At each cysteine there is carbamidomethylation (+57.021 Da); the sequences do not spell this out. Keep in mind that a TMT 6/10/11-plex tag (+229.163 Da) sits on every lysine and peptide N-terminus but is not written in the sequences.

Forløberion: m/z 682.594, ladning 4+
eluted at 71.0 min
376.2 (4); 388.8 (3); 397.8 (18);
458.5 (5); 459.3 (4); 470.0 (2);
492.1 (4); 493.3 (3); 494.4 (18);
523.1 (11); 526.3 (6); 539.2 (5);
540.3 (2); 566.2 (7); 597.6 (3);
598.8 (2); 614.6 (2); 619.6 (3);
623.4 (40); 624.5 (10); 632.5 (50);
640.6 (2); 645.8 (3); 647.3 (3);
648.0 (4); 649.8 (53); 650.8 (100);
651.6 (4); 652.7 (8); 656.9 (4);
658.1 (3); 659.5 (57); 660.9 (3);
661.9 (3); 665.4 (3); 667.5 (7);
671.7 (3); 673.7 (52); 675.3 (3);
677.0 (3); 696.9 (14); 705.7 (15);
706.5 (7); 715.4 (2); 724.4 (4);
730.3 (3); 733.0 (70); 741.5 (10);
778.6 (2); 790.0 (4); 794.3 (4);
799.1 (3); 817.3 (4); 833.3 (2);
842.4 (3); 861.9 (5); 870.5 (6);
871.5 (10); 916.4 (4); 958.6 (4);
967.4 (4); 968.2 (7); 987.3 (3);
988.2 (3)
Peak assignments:
376.2: y1
397.8: y5++
632.5: y9++
705.7: y10++
741.5: y11++
459.3: b2
916.4: b6
494.4: b7++
523.1: b8++
659.5: b11++
733.0: b12++
696.9: y10-H2O++
623.4: y3-NH3 or b10++
ID: TQCVVVAGSDAFPDPCPGTYK [firm, 99%]
PTMs: only the fixed ones
Molecular formula: C114[13C]8H189N27[15N]2O37S2
Explained intensity: 44%
Protein match: Adhesion G protein-coupled receptor L1 (Adgrl1, Q80TR1)
Residues: 100-120
Species: Mus musculus

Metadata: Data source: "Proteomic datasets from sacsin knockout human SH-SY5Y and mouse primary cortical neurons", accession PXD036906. In terms of species, the sample is from Mus musculus. The digestion used trypsin. Precursors were fragmented using CID. Fragment tolerance: 0.5 m/z.